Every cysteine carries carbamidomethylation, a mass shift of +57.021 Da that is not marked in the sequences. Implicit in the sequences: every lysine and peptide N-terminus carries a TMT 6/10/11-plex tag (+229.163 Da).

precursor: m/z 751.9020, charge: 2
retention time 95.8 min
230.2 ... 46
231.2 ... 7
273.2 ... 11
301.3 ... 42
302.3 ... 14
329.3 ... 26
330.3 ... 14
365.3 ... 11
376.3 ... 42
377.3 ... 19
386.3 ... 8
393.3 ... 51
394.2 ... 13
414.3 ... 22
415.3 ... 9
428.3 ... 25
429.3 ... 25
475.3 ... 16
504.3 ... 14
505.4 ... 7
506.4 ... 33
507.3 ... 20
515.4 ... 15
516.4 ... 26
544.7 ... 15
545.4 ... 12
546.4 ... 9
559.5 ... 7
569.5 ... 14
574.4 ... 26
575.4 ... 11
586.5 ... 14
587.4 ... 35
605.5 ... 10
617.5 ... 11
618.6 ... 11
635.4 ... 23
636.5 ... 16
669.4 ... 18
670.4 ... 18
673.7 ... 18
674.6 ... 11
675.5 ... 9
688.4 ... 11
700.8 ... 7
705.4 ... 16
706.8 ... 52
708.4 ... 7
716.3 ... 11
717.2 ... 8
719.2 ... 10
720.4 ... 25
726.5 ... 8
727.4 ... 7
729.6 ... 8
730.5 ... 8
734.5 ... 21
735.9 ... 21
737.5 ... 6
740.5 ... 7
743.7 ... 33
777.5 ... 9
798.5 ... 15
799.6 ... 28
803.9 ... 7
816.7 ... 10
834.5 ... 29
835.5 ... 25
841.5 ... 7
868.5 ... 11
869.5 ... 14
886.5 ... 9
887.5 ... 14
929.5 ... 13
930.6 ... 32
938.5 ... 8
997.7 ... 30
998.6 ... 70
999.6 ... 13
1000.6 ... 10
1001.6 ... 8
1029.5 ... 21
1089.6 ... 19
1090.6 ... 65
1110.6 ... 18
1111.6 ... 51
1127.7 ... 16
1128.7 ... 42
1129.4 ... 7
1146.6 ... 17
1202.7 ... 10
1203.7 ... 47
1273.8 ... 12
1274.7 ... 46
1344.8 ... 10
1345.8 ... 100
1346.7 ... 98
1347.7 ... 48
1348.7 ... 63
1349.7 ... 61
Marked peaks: y1 (376.3), b1 (301.3), prec-NH3^2+ (743.7), b3 (574.4), y3 (635.4), b2 (414.3), y6 (1089.6), b7 (1127.7), y2 (475.3), b4 (705.4), y4 (798.5), y5 (929.5), y6^2+ (545.4), b3 13C (575.4), y3-H2O (617.5), a1 (273.2), b5 (868.5), y7 (1202.7), a2 (386.3)
Interpretation: AICMYCVK, 0.90
Mods: only the fixed ones
Molecular formula: C60[13C]8H113N13[15N]2O16S3
Calculated monoisotopic mass: 1501.7861 Da
Intensity explained: 16%
Bond coverage: 7 of 7
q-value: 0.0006
Protein match: Zinc finger BED domain-containing protein 4 (ZBED4, O75132)
Organism: Homo sapiens
Neutral mass: 1501.789 Da

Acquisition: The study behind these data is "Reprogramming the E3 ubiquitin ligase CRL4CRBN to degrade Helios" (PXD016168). Source species: Homo sapiens. Conditions of this sample: run type: fraction series; strain: Jurkat; material: cells; health: T-cell acute lymphoblastic leukemia cell line; time: 4 hours; tmt channels: vehicle (DMSO) x3, ALV1 1 µM, ALV2 1 µM; fraction: 15. Proteins were proteolysed with trypsin. Instrument = Orbitrap Fusion Lumos; fragmentation = CID. Fragment m/z values are accurate only to about 0.5.